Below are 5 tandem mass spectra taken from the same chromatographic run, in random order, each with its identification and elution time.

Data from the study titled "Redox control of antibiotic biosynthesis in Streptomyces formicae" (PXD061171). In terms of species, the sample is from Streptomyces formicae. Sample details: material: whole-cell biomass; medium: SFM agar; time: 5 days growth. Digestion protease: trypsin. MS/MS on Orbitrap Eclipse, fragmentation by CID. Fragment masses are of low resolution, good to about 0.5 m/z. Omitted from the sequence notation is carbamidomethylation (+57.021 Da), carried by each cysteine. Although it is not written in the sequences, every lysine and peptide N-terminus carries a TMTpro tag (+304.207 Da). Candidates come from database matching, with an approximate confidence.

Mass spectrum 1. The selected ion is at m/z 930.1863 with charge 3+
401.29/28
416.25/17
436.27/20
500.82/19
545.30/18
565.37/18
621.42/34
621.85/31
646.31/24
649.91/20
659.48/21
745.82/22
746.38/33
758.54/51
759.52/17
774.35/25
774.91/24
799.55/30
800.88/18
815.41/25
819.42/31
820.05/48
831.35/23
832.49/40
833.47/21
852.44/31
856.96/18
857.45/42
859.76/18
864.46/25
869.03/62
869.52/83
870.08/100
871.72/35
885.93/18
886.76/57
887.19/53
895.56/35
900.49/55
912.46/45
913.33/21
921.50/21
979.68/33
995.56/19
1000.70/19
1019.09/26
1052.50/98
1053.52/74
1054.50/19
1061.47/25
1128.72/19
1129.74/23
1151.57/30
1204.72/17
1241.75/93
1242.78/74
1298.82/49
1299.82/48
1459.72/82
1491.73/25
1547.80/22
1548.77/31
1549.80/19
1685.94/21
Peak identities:
y3 +QRL: 416.25
y4 +E: 545.30
y5 +T: 646.31
y7 +DA: 832.49
y8 +Y: 995.56
y9 +G: 1052.50
y10 +V: 1151.57
y13(2+) +PEL: 745.82
y14 +G: 1547.80
y14(2+): 774.35
y15(2+) +I: 831.35
b4: 659.48
b5 +V: 758.54
b6 +I: 871.72
b6(2+): 436.27
b7 +E: 1000.70
b7(2+): 500.82
b8 +Q: 1128.72
b9 +I: 1241.75
b10 +G: 1298.82
b10(2+): 649.91
b13(2+) +PEL: 819.42
b14(2+) +V: 869.52
y7-NH3: 815.41
y16-H2O(2+): 885.93
b5+i: 759.52
y7+i: 833.47
y9+i: 1053.52
b9+i: 1242.78
b10+i: 1299.82
Possible sequences: {"AVLAVIEQIGPELVGYDATEQRL": "high, 99%"}
tR = 113.0 min

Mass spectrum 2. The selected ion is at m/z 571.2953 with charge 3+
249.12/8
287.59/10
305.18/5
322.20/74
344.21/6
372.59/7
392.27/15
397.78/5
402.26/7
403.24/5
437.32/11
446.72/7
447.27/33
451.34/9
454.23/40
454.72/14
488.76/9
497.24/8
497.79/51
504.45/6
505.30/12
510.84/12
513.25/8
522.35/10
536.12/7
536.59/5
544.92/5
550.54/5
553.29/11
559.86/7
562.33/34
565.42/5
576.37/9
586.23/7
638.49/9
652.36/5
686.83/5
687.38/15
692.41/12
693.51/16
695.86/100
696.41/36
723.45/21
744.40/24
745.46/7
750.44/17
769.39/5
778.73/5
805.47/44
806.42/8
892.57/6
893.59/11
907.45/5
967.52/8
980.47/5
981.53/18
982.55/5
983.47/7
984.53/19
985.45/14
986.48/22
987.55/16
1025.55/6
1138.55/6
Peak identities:
y2 +FR: 322.20
y3 +D: 437.32
y4(2+) +H: 287.59
y5 +L: 687.38
y5(2+): 344.21
y6 +G: 744.40
y6(3+): 249.12
y7 +Y: 907.45
y7(2+): 454.23
b2 +TV: 505.30
b3 +A: 576.37
b5 +ND: 805.47
b7 +YG: 1025.55
b7(2+): 513.25
b8 +L: 1138.55
b9(2+) +H: 638.49
b10(2+) +D: 695.86
b11(2+) +F: 769.39
y2-NH3: 305.18
y9-H2O(2+): 559.86
b7-H2O(2+): 504.45
b10-H2O(2+): 686.83
y6+i: 745.46
b5+i: 806.42
Possible sequences: {"TVANDYGLHDFR": "high, 99%"}
tR = 60.8 min

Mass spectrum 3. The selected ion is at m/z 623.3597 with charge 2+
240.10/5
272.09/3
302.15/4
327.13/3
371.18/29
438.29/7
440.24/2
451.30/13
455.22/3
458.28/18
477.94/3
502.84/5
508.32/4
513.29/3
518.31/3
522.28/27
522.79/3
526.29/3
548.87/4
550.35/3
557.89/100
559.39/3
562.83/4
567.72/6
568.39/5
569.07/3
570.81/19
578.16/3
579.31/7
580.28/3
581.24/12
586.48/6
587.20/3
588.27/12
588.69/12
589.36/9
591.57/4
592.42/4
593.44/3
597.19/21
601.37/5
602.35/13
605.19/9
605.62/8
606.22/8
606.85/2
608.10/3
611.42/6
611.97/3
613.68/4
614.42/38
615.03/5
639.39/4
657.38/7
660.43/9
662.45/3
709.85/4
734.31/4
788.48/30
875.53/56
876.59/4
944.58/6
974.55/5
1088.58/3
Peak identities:
y4: 371.18
y5 +S: 458.28
y7 +GA: 586.48
y8 +A: 657.38
b2 +NV: 518.31
b3 +A: 589.36
b4 +A: 660.43
b6 +GA: 788.48
b7 +S: 875.53
y5-H2O: 440.24
y7-H2O: 568.39
y8-H2O: 639.39
a8: 944.58
p-H2O(2+): 614.42
b7+i: 876.59
Possible sequences: {"NVAAGASPAAL": "high, 99%"}
tR = 63.2 min

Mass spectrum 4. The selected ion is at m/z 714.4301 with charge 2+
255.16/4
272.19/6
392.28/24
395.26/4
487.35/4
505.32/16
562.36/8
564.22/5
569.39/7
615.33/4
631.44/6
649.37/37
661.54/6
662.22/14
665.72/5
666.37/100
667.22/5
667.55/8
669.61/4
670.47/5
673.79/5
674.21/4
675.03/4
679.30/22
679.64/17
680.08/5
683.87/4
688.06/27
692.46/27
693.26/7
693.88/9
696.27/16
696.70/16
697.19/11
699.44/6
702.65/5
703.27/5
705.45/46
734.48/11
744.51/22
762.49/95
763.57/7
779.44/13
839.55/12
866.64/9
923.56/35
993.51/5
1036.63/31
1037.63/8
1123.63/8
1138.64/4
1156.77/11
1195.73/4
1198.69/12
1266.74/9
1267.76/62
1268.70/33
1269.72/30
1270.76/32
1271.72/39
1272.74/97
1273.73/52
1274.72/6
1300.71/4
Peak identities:
y2 +PR: 272.19
y5 +PTV: 569.39
y6 +P: 666.37
y7 +I: 779.44
y8 +S: 866.64
y9 +G: 923.56
y10 +L: 1036.63
b1 +S: 392.28
b2 +L: 505.32
b3 +G: 562.36
b4 +S: 649.37
b5 +I: 762.49
b9: 1156.77
y2-NH3: 255.16
b2-H2O: 487.35
b4-H2O: 631.44
b5-H2O: 744.51
b9-H2O: 1138.64
a5: 734.48
p-H2O(2+): 705.45
y6+i: 667.22
b5+i: 763.57
y10+i: 1037.63
Possible sequences: {"SLGSIPPTVPR": "high, 99%"}
tR = 67.9 min

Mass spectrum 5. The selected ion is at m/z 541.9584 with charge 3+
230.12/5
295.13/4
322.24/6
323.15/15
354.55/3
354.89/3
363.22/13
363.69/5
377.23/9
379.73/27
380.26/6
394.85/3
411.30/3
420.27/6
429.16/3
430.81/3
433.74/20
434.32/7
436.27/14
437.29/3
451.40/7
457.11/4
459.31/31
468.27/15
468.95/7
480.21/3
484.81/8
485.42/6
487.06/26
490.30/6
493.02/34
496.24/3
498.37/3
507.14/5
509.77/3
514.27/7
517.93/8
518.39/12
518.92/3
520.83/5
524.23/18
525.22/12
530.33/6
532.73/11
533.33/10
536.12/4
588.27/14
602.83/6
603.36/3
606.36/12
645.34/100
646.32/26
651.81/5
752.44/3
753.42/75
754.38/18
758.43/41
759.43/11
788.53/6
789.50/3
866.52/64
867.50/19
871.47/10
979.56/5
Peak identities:
y2 +RF: 322.24
y3 +H: 459.31
y3(2+): 230.12
y4 +E: 588.27
y5 +G: 645.34
y5(2+): 323.15
y6 +L: 758.43
y6(2+): 379.73
y7 +L: 871.47
y7(2+): 436.27
y9(2+) +WF: 602.83
b1 +D: 420.27
b2 +W: 606.36
b3 +F: 753.42
b3(2+): 377.23
b4 +L: 866.52
b4(2+): 433.74
b5 +L: 979.56
b5(2+): 490.30
b9(3+): 487.06
y5+i: 646.32
b3+i: 754.38
y6+i: 759.43
b4+i: 867.50
Possible sequences: {"DWFLLGEHRF": "high, 99%"}
tR = 90.0 min